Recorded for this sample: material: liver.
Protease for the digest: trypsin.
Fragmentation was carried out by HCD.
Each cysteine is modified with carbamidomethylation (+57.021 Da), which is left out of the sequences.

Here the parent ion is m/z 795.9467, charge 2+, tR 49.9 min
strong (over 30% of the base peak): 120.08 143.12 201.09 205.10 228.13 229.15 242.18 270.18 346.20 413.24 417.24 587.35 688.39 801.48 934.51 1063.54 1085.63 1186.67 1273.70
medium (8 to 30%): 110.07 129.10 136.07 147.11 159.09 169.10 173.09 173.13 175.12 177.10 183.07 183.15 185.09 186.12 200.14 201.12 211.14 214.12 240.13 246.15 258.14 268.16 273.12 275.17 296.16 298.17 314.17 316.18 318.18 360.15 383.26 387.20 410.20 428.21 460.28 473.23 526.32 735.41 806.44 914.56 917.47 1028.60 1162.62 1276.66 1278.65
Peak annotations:
m/z 120.08: F immonium
m/z 129.10: y1-H2O
m/z 147.11: y1
m/z 177.10: a2
m/z 200.14: y2-H2O
m/z 201.12: y2-NH3
m/z 205.10: b2
m/z 228.13: NI internal
m/z 258.14: y3-NH3
m/z 273.12: TGN internal
m/z 275.17: y3
m/z 318.18: b3
m/z 346.20: y4
m/z 360.15: STGN internal
m/z 387.20: b4-H2O
m/z 417.24: y5
m/z 587.35: y7
m/z 688.39: y8
m/z 801.48: y9
m/z 914.56: y10
m/z 1028.60: y11
m/z 1085.63: y12
m/z 1186.67: y13
m/z 1273.70: y14
Proposed sequence: FGISTGNIITGLAAGAK
ID confidence: 99%
PTMs: none
Calculated monoisotopic mass: 1589.8777 Da
Mass error: +0.7 ppm
Bonds covered: 13 of 16
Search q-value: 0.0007
Peptide ends: one end was not made by the enzyme
Order not fixed by the main ion series: F1-G2, G11-L12, G15-A16